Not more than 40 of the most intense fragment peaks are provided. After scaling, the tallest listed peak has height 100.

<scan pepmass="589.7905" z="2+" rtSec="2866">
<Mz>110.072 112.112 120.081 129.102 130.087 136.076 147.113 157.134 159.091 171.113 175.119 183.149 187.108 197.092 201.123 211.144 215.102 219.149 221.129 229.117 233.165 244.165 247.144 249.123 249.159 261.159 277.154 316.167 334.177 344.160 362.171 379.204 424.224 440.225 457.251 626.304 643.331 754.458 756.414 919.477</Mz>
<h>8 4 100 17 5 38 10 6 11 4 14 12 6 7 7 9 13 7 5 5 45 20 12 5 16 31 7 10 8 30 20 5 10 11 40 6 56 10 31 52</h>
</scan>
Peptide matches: not identified

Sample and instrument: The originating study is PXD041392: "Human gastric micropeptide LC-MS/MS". The origin of the sample is Homo sapiens. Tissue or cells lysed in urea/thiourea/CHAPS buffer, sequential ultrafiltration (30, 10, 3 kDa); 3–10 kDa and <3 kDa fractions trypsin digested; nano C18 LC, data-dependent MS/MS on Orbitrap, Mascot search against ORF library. Peptides were produced with trypsin as the protease. Peptides were fragmented with HCD and the spectra were recorded on Orbitrap Fusion Lumos.